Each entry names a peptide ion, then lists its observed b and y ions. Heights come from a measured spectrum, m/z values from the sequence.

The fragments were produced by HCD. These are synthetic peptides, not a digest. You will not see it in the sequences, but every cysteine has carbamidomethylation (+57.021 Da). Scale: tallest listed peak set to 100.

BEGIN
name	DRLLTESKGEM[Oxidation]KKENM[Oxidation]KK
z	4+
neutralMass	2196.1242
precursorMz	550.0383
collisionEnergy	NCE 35
M/Z,Relative,Annotation
147.113,100,y1
272.135,9,b2
275.208,13,y2
300.179,8,b5++
385.219,21,b3
397.215,11,y6++
418.878,4,y10+++
461.263,4,y7++
461.576,9,y11+++
490.587,72,y12+++
498.303,35,b4
500.775,9,b9++
511.608,27,b13+++
536.286,12,y4
554.622,6,b14+++
565.296,12,b10++
599.351,27,b5
627.813,58,y10++
638.814,6,b11++
642.673,8,y16+++
665.329,21,y5
684.347,34,b17+++
691.860,14,y11++
702.861,17,b12++
728.394,67,b6
735.376,18,y12++
815.426,19,b7
END

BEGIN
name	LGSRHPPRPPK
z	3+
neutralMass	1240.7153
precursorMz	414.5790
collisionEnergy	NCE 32
M/Z,Relative,Annotation
147.113,11,y1
244.166,5,y2
276.156,25,b5++
297.690,7,y5++
341.218,12,y3
346.216,85,y6++
414.246,33,b4
451.259,6,b8++
499.786,5,b9++
536.312,12,y9++
551.305,65,b5
564.823,100,y10++
594.372,72,y5
691.425,42,y6
END

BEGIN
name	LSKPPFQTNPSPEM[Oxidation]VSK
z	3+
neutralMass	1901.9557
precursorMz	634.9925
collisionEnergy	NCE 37
M/Z,Relative,Annotation
147.113,13,y1
201.123,17,b2
234.145,29,y2
329.218,5,b3
333.213,12,y3
335.700,1,b6++
353.676,16,y6++
399.729,2,b7++
426.271,5,b4
445.718,14,y8++
450.253,1,b8++
480.249,20,y4
507.274,1,b9++
523.324,1,b5
609.291,8,y5
670.392,8,b6
706.344,100,y6
712.364,1,b13++
739.353,8,y13++
787.880,11,y14++
793.376,24,y7
798.451,10,b7
890.429,62,y8
899.499,5,b8
1004.472,4,y9
1013.541,9,b9
1105.519,3,y10
END

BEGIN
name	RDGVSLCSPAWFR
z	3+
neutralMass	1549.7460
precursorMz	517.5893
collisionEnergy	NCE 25
M/Z,Relative,Annotation
175.119,3,y1
314.674,4,b6++
322.187,5,y2
338.682,61,y5++
382.198,14,y6++
394.690,8,b7++
428.225,7,b4
462.213,9,y7++
508.267,23,y3
515.257,39,b5
579.304,16,y4
628.341,60,b6
676.357,100,y5
763.389,61,y6
788.372,16,b7
875.404,26,b8
923.419,18,y7
END

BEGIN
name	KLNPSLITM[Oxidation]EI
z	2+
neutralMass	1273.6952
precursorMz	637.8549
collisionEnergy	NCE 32
M/Z,Relative,Annotation
132.102,26,y1
242.186,11,b2
261.145,11,y2
356.229,55,b3
408.180,34,y3
434.269,9,b8++
453.282,4,b4
507.786,9,b9++
509.228,34,y4
540.314,18,b5
572.308,4,b10++
622.312,4,y5
653.398,89,b6
766.482,100,b7
867.530,46,b8
919.480,25,y8
1014.565,28,b9
1143.608,19,b10
END

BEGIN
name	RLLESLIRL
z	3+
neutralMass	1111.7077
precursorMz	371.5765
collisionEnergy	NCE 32
M/Z,Relative,Annotation
132.102,10,y1
270.192,53,b2
288.203,49,y2
383.277,65,b3
401.287,100,y3
512.319,39,b4
514.371,34,y4
599.351,24,b5
601.403,44,y5
712.435,14,b6
END

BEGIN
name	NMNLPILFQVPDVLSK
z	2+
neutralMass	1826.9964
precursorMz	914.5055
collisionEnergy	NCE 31
M/Z,Relative,Annotation
147.113,2,y1
234.145,8,y2
246.091,100,b2
347.229,9,y3
360.134,86,b3
446.297,10,y4
473.218,30,b4
561.324,2,y5
570.270,3,b5
658.377,77,y6
678.400,9,y12++
683.354,3,b6
734.942,1,y13++
757.445,18,y7
796.439,2,b7
885.504,9,y8
943.507,1,b8
1032.572,23,y9
1071.566,1,b9
1145.656,15,y10
1170.634,1,b10
1258.741,4,y11
1355.793,53,y12
1468.877,3,y13
1582.920,1,y14
END

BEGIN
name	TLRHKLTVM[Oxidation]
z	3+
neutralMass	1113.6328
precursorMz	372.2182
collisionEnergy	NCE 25
M/Z,Relative,Annotation
166.053,64,y1
215.139,3,b2
254.653,8,b4++
265.122,5,y2
318.701,16,b5++
371.240,8,b3
375.243,11,b6++
425.767,29,b7++
450.758,3,y7++
475.301,100,b8++
507.300,7,y8++
508.299,13,b4
636.394,5,b5
749.478,5,b6
END

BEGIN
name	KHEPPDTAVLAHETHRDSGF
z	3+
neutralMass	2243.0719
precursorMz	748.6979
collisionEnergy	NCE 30
M/Z,Relative,Annotation
166.086,6,y1
266.161,9,b2
395.204,14,b3
543.242,8,y9++
578.760,5,y10++
581.268,7,y5
770.879,7,y14++
819.374,5,y7
876.919,6,y16++
925.445,100,y17++
948.417,7,y8
989.966,14,y18++
1085.476,6,y9
1156.513,8,y10
END

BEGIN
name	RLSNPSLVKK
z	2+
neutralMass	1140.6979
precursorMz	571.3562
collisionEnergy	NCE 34
M/Z,Relative,Annotation
147.113,30,y1
275.208,47,y2
284.664,2,b5++
328.180,9,b6++
357.224,2,b3
374.276,11,y3
471.267,22,b4
487.360,3,y4
498.303,2,b9++
655.352,28,b6
671.445,3,y6
768.436,86,b7
867.505,100,b8
872.520,2,y8
995.600,34,b9
END

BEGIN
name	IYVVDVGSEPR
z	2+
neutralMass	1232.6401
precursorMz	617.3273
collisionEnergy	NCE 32
M/Z,Relative,Annotation
175.119,2,y1
272.172,35,y2
277.155,100,b2
376.223,23,b3
401.214,2,y3
429.719,1,y8++
475.292,1,b4
488.246,5,y4
545.268,40,y5
590.318,3,b5
644.336,49,y6
689.387,1,b6
746.408,1,b7
759.363,65,y7
858.432,73,y8
957.500,72,y9
1120.563,12,y10
END